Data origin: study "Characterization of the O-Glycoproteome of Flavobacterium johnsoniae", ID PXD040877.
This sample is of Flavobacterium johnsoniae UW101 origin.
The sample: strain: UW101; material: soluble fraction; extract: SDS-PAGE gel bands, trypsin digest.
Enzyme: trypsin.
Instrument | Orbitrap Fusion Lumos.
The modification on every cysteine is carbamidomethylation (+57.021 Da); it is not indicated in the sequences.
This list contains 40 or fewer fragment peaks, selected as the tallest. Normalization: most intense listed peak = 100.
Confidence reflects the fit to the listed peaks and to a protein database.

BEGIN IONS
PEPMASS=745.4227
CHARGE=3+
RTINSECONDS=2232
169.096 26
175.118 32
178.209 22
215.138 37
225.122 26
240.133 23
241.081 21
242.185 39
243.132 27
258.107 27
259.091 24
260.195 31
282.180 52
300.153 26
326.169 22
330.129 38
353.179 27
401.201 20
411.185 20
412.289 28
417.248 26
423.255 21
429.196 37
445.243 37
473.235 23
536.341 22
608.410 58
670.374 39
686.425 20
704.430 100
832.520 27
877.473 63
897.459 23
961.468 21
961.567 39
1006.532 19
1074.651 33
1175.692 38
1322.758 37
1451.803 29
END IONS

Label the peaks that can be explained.
704.43 y6; 282.18 internal PAL; 242.19 b2; 670.37 b6; 961.57 y8; 1175.69 y10; 330.13 internal EEA; 1322.76 y11; 429.20 internal EEAV; 445.24 internal PALY; 1074.65 y9; 260.20 y2; 1451.80 y12; 832.52 y7; 300.15 internal EAV; 536.34 y4; 423.26 y3

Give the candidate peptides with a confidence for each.
- LKEEAVIEFTIEKPALYLK, confident

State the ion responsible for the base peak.
At m/z 704.430 the ion is y6, which denotes the last 6 residues (PALYLK), charge 1+.